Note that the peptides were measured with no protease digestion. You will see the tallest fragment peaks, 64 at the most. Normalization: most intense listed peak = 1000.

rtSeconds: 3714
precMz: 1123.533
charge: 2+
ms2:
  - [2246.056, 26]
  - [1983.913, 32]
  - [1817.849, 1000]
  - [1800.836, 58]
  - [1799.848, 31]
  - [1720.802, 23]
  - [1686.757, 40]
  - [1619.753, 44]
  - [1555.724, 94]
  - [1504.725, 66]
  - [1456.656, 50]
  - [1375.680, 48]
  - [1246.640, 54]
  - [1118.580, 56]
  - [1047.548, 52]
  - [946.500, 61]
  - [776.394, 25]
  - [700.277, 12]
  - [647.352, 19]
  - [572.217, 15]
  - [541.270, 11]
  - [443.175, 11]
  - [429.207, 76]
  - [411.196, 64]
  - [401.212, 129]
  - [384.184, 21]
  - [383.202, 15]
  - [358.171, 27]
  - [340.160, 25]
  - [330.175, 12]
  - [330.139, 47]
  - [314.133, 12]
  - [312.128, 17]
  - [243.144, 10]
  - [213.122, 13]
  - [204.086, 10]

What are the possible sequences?
#1 ASGGGVPTDEEQATGLEREVML (almost certain)

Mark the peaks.
m/z 312.128: b5-H2O+
m/z 314.133: int. PTD
m/z 330.139: b5+
m/z 358.171: int. QATG
m/z 401.212: a6+
m/z 411.196: b6-H2O+
m/z 429.207: b6+
m/z 443.175: int. PTDE
m/z 572.217: int. PTDEE
m/z 647.352: y5+
m/z 700.277: int. PTDEEQ
m/z 776.394: y6+
m/z 946.500: y8+
m/z 1047.548: y9+
m/z 1118.580: y10+
m/z 1246.640: y11+
m/z 1375.680: y12+
m/z 1504.725: y13+
m/z 1619.753: y14+
m/z 1720.802: y15+
m/z 1799.848: y16-H2O+
m/z 1800.836: y16-NH3+
m/z 1817.849: y16+
m/z 1983.913: b20+
m/z 2246.056: precursor+

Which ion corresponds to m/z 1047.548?
Peak m/z 1047.548 -> y9+: the last 9 residues (TGLEREVML), charge 1+.

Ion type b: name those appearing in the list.
b5, b6 and b20.